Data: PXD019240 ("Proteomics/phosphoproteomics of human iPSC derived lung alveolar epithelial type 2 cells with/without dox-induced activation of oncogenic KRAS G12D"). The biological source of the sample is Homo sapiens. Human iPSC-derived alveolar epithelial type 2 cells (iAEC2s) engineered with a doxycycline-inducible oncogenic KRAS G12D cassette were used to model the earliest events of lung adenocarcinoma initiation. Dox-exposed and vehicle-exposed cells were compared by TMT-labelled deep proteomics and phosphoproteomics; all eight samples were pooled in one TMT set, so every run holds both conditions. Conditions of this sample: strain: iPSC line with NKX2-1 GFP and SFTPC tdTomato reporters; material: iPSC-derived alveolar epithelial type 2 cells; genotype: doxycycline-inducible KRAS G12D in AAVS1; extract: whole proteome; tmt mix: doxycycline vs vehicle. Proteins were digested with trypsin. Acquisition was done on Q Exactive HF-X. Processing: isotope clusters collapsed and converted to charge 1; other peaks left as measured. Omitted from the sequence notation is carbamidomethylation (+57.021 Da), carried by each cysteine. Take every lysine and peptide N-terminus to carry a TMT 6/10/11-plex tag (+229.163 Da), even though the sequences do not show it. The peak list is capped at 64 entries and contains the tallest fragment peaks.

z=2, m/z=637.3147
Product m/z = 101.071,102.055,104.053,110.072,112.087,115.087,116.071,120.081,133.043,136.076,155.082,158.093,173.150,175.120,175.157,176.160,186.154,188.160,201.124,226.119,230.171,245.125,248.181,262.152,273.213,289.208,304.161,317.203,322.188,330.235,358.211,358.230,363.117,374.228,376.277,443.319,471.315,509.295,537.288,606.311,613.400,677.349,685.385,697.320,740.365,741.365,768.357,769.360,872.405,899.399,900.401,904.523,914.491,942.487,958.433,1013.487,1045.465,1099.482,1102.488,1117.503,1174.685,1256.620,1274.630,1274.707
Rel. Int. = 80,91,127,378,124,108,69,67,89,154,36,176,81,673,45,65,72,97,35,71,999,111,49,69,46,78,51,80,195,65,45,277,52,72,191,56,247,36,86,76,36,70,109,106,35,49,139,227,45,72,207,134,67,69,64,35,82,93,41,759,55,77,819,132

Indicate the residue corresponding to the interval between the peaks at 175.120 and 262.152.
That is a gap of 87.032, so it matches serine (S) (residue mass 87.032).

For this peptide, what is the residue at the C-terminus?
R = arginine.

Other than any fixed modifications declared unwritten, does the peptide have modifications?
Nope.

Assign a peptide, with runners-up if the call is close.
SGYCAMISR
Reliability: high

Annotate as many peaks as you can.
y1 = 175.120, y2 = 262.152, y7 = 900.401, b1 = 317.203, b2 = 374.228, b3 = 537.288, b4 = 697.320, b5 = 768.357, b6 = 899.399, y1-NH3 = 158.093, y2-NH3 = 245.125, y3-NH3 = 358.211, a1 = 289.208, a3 = 509.295, a5 = 740.365, internal CAM = 363.117, M immonium = 104.053, R-NH3 immonium = 112.087, C(cam) immonium = 133.043, Y immonium = 136.076, cleaved tag = 230.171

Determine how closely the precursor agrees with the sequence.
-0.7 ppm, based on a calculated m/z of 637.3152.

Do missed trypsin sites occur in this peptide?
It has none.

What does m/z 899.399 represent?
m/z 899.399 is b6: the first 6 residues (SGYCAM), charge 1+.

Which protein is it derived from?
Complex I intermediate-associated protein 30, mitochondrial (NDUFAF1, Q9Y375), residues 180 to 188.